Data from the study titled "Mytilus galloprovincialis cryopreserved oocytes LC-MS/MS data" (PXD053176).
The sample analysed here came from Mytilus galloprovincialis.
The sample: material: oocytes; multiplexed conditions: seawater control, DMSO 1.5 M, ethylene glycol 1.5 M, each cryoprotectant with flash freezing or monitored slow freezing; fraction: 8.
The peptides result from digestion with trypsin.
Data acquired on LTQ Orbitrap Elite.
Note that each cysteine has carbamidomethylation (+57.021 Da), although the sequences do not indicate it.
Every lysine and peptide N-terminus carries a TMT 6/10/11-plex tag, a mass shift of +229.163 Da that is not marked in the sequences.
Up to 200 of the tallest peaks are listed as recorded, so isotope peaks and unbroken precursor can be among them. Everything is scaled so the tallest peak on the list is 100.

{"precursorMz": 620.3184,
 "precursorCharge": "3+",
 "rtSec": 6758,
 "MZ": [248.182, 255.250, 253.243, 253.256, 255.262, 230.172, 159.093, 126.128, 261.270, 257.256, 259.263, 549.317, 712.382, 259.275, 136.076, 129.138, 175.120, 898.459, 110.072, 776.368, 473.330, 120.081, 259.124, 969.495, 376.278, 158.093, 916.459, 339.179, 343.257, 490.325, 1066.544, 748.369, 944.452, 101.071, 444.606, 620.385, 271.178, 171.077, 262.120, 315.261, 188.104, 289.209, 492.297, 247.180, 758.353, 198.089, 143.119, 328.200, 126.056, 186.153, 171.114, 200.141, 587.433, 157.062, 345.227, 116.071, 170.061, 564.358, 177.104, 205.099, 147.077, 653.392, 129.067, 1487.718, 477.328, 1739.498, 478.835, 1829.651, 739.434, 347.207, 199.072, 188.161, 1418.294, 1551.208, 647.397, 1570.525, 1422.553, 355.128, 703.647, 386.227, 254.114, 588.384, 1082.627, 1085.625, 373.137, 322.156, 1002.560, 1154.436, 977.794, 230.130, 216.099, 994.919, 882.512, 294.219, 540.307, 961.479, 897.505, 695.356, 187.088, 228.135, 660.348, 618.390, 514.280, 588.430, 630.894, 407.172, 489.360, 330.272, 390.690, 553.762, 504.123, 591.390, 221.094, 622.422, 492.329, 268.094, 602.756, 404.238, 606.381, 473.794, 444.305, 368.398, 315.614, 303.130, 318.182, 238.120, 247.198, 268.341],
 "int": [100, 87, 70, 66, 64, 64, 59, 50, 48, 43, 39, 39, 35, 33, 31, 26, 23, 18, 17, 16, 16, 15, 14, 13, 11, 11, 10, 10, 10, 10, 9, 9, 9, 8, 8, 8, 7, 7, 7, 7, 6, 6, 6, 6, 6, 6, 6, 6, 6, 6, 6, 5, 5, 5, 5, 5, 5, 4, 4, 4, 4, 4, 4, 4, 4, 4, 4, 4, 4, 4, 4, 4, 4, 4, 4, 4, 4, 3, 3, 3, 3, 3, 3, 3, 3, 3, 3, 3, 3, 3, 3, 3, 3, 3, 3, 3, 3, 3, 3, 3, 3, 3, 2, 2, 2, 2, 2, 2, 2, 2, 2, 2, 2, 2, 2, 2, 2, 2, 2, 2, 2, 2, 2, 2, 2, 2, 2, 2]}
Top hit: QSSSSSPAWYGFGLR
Reliability: confident, 99%
Molecular formula: C81[13C]4H124N21[15N]O25
Theoretical neutral mass: 1857.9213 Da
Precursor error: +6.5 ppm
Bond coverage: 8 of 14
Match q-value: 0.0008
Taxon: Mytilus galloprovincialis
Observed mass: 1857.933 Da
Stretches of unproven order: Q1-S6, G13-L14
Fragment ions:
imm(Q) 101.071
imm(F) 120.081
tag reporter 126.128
tag reporter 129.138
imm(Y) 136.076
y1-NH3 158.093
imm(W) 159.093
y1 175.120
tag ion 230.172
int(GFG) 262.120
y2-NH3 271.178
int(FGL) 318.182
y3-NH3 328.200
y3 345.227
int(WYG) 407.172
y4 492.297
b3-H2O 514.280
y5 549.317
y6-NH3 695.356
y6 712.382
b6-NH3 776.368
y7 898.459
b8-NH3 944.452
b8 961.479
y8 969.495
y9 1066.544